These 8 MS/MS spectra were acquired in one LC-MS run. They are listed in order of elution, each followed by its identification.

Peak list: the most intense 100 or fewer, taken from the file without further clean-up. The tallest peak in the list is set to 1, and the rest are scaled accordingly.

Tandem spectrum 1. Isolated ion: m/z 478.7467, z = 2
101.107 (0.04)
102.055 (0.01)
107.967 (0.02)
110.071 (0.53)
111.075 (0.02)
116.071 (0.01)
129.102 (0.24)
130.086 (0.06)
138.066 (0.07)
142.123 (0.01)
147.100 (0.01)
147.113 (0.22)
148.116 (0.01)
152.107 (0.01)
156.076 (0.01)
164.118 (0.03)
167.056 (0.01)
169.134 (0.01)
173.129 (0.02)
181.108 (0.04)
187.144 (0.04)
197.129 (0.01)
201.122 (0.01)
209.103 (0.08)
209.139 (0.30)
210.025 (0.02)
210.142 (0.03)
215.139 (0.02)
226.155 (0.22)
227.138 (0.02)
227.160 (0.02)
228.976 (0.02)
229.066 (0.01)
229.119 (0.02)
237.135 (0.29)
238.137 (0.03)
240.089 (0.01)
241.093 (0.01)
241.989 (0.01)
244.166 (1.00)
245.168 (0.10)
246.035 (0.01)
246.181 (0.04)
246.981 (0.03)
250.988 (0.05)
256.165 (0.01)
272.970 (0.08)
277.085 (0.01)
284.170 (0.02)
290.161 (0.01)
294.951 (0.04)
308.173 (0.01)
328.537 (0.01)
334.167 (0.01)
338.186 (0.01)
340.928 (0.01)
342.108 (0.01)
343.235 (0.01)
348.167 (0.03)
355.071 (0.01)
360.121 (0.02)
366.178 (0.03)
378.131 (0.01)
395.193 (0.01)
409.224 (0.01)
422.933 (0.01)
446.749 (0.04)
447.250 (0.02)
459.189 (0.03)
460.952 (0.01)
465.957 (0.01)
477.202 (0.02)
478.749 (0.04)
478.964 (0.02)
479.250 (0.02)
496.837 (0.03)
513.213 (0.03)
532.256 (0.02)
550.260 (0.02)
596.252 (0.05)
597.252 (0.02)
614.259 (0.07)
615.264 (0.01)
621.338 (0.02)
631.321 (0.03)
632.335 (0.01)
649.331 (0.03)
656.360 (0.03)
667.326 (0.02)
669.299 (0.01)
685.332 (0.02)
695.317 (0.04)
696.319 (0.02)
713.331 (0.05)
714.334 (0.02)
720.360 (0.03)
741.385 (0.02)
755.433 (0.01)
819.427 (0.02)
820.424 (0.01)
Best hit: HVEM(ox)TVPK
ID confidence: 0.99
Elemental formula: C41H69N11O13S; Explained intensity: 79%; Cleavages seen: 7 of 7; Protein's organism: Xenopus laevis
Matched peaks: 101.107 [Imm-K], 102.055 [Imm-E], 110.071 [Imm-H], 111.075 [Imm-H isotope], 129.102 [y1-18], 130.086 [y1-17], 147.113 [y1], 148.116 [y1 isotope], 169.134 [int(VP-28)], 173.129 [int(TV-28)], 197.129 [int(VP)], 201.122 [int(TV)], 209.139 [a2], 210.142 [a2 isotope], 226.155 [y2-18], 227.138 [y2-17], 227.160 [y2-18 isotope], 229.119 [int(VE)], 237.135 [b2], 238.137 [b2 isotope], 244.166 [y2], 245.168 [y2 isotope], 277.085 [int(EM(ox))], 338.186 [a3], 343.235 [y3], 348.167 [b3-18], 360.121 [int(EM(ox)T-18)], 366.178 [b3], 378.131 [int(EM(ox)T)], 446.749 [precursor-64^2+], 447.250 [precursor-64^2+ isotope], 477.202 [int(VEM(ox)T)], 478.749 [precursor^2+], 479.250 [precursor^2+ isotope], 513.213 [b4], 550.260 [b5-64], 596.252 [b5-18], 597.252 [b5-18 isotope], 614.259 [b5], 615.264 [b5 isotope], 649.331 [b6-64], 656.360 [y6-64], 685.332 [a6], 695.317 [b6-18], 696.319 [b6-18 isotope], 713.331 [b6], 714.334 [b6 isotope], 720.360 [y6], 755.433 [y7-64], 819.427 [y7], 820.424 [y7 isotope]

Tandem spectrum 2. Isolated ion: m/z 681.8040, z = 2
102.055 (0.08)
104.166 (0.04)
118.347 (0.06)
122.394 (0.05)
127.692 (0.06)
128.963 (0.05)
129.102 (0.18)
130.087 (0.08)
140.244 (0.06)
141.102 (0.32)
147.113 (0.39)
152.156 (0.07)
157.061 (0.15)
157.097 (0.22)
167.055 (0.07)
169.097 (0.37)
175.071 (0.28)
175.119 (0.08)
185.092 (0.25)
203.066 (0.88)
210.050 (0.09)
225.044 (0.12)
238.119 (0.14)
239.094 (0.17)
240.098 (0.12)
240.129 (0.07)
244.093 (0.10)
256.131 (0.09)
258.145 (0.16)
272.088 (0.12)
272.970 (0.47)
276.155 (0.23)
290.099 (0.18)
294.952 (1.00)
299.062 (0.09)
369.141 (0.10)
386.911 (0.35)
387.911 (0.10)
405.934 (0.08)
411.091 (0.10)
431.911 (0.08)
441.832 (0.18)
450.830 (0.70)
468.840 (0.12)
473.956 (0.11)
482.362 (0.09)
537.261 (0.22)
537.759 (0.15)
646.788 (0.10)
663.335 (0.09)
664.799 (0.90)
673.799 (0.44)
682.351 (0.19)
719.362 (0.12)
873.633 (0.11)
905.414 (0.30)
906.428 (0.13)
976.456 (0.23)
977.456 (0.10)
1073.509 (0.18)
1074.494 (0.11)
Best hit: SDSPAGENESIEK
ID confidence: 0.99
Elemental formula: C54H87N15O26; Explained intensity: 34%; Cleavages seen: 7 of 12
Matched peaks: 102.055 [Imm-E], 129.102 [y1-18], 130.087 [y1-17], 147.113 [y1], 175.071 [a2], 203.066 [b2], 238.119 [int(SPA-18)], 256.131 [int(SPA)], 258.145 [y2-18], 272.088 [b3-18], 276.155 [y2], 290.099 [b3], 369.141 [b4-18], 537.261 [y10^2+], 537.759 [y10^2+ isotope], 719.362 [y6], 905.414 [y8], 976.456 [y9], 977.456 [y9 isotope], 1073.509 [y10]

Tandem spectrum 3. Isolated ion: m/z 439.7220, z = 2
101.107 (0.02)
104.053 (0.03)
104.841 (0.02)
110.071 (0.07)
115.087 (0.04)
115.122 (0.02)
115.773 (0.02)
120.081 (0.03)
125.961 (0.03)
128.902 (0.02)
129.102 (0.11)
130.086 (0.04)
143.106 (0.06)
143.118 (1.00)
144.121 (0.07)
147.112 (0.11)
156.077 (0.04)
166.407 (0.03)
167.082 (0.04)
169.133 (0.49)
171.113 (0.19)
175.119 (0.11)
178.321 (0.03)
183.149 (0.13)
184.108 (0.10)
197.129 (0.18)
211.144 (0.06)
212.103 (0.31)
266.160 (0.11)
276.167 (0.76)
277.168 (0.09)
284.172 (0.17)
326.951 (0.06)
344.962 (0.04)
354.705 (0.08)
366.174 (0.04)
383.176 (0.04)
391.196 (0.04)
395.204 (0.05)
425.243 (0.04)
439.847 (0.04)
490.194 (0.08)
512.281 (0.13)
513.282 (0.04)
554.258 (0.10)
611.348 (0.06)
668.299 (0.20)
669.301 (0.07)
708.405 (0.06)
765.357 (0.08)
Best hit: LPNYDTR
ID confidence: 0.99
Elemental formula: C38H59N11O13; Explained intensity: 31%; Cleavages seen: 6 of 6
Matched peaks: 175.119 [y1], 183.149 [a2], 211.144 [b2], 276.167 [y2], 277.168 [y2 isotope], 383.176 [y6^2+], 391.196 [y3], 490.194 [int(PNYD)], 554.258 [y4], 668.299 [y5], 669.301 [y5 isotope], 765.357 [y6]

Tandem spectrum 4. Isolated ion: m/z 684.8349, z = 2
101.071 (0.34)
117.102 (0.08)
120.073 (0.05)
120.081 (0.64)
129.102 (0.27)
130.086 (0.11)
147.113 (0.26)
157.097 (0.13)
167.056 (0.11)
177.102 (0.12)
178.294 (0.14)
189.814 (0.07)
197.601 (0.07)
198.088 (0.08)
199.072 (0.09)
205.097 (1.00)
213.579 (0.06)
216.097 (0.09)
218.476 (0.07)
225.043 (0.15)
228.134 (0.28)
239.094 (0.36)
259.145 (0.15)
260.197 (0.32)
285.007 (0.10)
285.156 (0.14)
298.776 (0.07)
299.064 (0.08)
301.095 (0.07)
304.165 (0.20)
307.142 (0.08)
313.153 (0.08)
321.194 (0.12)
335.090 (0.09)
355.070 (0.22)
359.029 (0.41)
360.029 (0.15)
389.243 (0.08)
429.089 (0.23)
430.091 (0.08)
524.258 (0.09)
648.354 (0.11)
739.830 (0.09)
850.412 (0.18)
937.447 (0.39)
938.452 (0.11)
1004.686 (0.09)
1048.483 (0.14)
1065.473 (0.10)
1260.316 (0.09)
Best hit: FGVQSSDSTAELK
ID confidence: 0.99
Elemental formula: C58H93N15O23; Explained intensity: 58%; Cleavages seen: 8 of 12
Matched peaks: 101.071 [Imm-Q], 120.081 [Imm-F], 129.102 [y1-18], 130.086 [y1-17], 147.113 [y1], 157.097 [int(GV)], 177.102 [a2], 198.088 [int(QS-18)], 205.097 [b2], 216.097 [int(QS)], 228.134 [int(VQ)], 260.197 [y2], 285.156 [int(GVQ)], 304.165 [b3], 389.243 [y3], 648.354 [y6], 850.412 [y8], 937.447 [y9], 938.452 [y9 isotope], 1048.483 [y10-17]

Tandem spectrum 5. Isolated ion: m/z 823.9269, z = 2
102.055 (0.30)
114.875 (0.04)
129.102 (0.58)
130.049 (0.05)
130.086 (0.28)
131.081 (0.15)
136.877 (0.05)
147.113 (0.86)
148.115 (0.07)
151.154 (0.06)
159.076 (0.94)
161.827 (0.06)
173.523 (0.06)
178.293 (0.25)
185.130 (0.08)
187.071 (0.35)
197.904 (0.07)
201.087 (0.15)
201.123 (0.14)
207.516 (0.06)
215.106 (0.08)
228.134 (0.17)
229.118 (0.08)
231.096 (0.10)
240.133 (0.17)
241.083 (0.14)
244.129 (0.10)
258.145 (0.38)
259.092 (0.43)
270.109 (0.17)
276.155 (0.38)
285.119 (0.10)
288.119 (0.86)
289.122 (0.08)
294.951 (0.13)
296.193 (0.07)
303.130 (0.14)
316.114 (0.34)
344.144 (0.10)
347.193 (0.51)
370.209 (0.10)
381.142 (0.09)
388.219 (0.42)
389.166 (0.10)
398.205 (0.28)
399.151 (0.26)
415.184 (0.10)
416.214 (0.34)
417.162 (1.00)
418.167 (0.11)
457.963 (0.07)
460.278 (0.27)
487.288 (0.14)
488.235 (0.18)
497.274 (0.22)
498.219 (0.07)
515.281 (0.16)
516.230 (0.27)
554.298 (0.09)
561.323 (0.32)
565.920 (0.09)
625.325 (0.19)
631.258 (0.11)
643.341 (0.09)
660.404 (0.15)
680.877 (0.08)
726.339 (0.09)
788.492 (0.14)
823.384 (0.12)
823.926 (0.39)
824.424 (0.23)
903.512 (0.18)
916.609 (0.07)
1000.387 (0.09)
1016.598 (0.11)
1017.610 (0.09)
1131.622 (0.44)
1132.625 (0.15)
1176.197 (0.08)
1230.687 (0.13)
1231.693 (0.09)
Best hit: TGEEVDLDKVTLAEK
ID confidence: 0.99
Elemental formula: C70H119N17O28; Explained intensity: 74%; Cleavages seen: 12 of 14
Matched peaks: 102.055 [Imm-E], 129.102 [y1-18], 130.086 [y1-17], 131.081 [a2], 147.113 [y1], 148.115 [y1 isotope], 159.076 [b2], 185.130 [int(LA)], 187.071 [int(GE)], 201.087 [int(AE)], 201.123 [int(VT)], 229.118 [int(EV)], 231.096 [int(EE-28)], 241.083 [int(EE-18)], 244.129 [int(DK)], 258.145 [y2-18], 259.092 [int(EE)], 270.109 [b3-18], 276.155 [y2], 288.119 [b3], 289.122 [b3 isotope], 316.114 [int(GEE)], 344.144 [int(EVD)], 347.193 [y3], 389.166 [a4], 399.151 [b4-18], 415.184 [int(GEEV)], 417.162 [b4], 418.167 [b4 isotope], 460.278 [y4], 488.235 [a5], 498.219 [b5-18], 516.230 [b5], 561.323 [y5], 631.258 [b6], 726.339 [b7-18], 788.492 [y7], 823.926 [precursor^2+], 824.424 [precursor^2+ isotope], 903.512 [y8], 1016.598 [y9], 1017.610 [y9 isotope], 1131.622 [y10], 1132.625 [y10 isotope], 1230.687 [y11], 1231.693 [y11 isotope]

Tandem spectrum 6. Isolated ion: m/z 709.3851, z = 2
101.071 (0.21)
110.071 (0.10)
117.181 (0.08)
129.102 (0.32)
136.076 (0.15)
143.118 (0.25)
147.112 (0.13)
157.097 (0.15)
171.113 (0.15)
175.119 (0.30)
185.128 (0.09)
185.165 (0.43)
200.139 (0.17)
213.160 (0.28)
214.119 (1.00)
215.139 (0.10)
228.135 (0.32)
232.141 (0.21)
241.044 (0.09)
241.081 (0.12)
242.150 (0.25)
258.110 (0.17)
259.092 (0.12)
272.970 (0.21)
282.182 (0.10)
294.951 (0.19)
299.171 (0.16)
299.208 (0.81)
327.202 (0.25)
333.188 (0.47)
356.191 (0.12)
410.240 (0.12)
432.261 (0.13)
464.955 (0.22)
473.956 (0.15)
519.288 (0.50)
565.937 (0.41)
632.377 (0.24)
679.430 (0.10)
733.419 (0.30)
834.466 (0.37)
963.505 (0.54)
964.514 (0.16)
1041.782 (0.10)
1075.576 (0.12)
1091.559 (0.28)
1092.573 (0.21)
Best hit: VGGLQETTLSVTGR
ID confidence: 0.99
Elemental formula: C59H104N18O22; Explained intensity: 68%; Cleavages seen: 12 of 13
Matched peaks: 101.071 [Imm-Q], 129.102 [a2], 143.118 [int(GL-28)], 157.097 [b2], 171.113 [int(GL)], 175.119 [y1], 214.119 [b3], 215.139 [int(TL)], 228.135 [int(GGL)], 232.141 [y2], 242.150 [int(LQ)], 258.110 [int(QE)], 299.171 [int(GLQ)], 299.208 [a4], 327.202 [b4], 333.188 [y3], 356.191 [int(GGLQ)], 432.261 [y4], 519.288 [y5], 632.377 [y6], 733.419 [y7], 834.466 [y8], 963.505 [y9], 964.514 [y9 isotope], 1091.559 [y10]

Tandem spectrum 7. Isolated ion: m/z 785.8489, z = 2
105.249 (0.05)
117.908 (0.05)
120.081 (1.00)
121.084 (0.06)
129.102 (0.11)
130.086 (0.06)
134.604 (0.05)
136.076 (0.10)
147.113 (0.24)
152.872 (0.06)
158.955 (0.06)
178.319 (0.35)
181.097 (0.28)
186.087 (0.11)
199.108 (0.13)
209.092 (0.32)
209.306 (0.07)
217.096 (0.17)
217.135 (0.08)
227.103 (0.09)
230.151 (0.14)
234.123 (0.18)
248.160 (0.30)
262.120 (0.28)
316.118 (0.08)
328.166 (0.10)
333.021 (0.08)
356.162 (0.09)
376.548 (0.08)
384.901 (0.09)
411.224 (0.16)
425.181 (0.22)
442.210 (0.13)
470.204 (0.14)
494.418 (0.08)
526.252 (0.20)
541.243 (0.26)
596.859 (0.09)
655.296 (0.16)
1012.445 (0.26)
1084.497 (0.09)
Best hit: EPFNADEIEDYTK
ID confidence: 0.99
Elemental formula: C69H99N15O27; Explained intensity: 66%; Cleavages seen: 7 of 12
Matched peaks: 120.081 [Imm-F], 121.084 [Imm-F isotope], 129.102 [y1-18], 130.086 [y1-17], 136.076 [Imm-Y], 147.113 [y1], 186.087 [int(NA)], 199.108 [a2], 209.092 [b2-18], 227.103 [b2], 230.151 [y2-18], 234.123 [int(FN-28)], 248.160 [y2], 262.120 [int(FN)], 356.162 [b3-18], 411.224 [y3], 470.204 [b4-18], 526.252 [y4], 541.243 [b5-18], 655.296 [y5], 1012.445 [y8]

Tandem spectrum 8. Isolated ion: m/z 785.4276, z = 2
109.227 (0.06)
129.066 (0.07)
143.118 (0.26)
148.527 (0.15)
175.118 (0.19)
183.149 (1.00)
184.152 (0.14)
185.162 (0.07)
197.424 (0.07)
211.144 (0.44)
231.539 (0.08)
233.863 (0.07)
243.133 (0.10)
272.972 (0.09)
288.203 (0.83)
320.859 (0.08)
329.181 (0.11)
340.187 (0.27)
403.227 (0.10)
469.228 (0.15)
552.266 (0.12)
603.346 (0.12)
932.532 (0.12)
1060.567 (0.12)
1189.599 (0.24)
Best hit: AVPIEETVQSLDIR
ID confidence: 0.90
Elemental formula: C68H116N18O24; Explained intensity: 47%; Cleavages seen: 6 of 13
Matched peaks: 143.118 [a2], 175.118 [y1], 288.203 [y2], 329.181 [int(TVQ)], 340.187 [int(PIE)], 403.227 [y3], 469.228 [int(PIEE)], 603.346 [y5], 1060.567 [y9], 1189.599 [y10]

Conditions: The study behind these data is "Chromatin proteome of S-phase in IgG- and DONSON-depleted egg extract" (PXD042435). In terms of species, the sample is from Xenopus laevis. Sample conditions: material: egg extract replicating chromatin; fraction: band 04. The protein sample was treated with trypsin for digestion. Source instrument: Orbitrap Fusion Lumos.